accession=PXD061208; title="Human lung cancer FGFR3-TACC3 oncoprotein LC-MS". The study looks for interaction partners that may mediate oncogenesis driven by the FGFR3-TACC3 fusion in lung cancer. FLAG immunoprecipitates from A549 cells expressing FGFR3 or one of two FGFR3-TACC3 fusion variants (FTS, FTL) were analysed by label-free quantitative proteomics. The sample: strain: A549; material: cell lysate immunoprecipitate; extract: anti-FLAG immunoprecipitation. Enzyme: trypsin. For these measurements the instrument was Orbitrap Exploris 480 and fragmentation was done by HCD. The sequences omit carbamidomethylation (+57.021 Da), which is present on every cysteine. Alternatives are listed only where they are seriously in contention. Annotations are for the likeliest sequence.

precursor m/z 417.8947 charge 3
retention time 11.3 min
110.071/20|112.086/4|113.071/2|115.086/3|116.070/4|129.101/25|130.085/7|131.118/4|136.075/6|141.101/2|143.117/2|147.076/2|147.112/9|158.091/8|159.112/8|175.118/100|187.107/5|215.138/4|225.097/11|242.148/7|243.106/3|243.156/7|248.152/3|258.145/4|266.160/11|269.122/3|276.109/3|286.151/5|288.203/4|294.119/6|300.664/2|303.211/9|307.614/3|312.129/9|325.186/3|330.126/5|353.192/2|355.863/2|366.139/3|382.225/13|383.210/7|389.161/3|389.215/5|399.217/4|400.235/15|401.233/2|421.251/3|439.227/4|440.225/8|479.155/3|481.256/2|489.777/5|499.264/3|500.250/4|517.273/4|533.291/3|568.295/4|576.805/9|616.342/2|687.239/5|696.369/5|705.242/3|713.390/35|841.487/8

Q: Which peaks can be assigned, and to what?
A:
y1+ +K	147.112
y3+ +NQ	389.215
y4+ +Q	517.273
y5+ +V	616.342
y6+ +P	713.390
y7+ +K	841.487
y7++	421.251
y8++ +H	489.777
y9++ +S	533.291
y9+++	355.863
y10++ +S	576.805
b2+ +VS	187.107
y1-H2O+	129.101
y1-NH3+	130.085
y2-NH3+	258.145
y4-H2O+	499.264
y4-NH3+	500.250
y6-NH3+	696.369
y8-NH3++	481.256
y10-NH3++	568.295
a2+	159.112
SSH-H2O internal	294.119
SSH internal	312.129
PVQ internal	325.186
SHK internal	353.192
PVQN internal	439.227
SSHK internal	440.225
imm. H	110.071

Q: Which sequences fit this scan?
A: VSSHKPVQNQK (99%)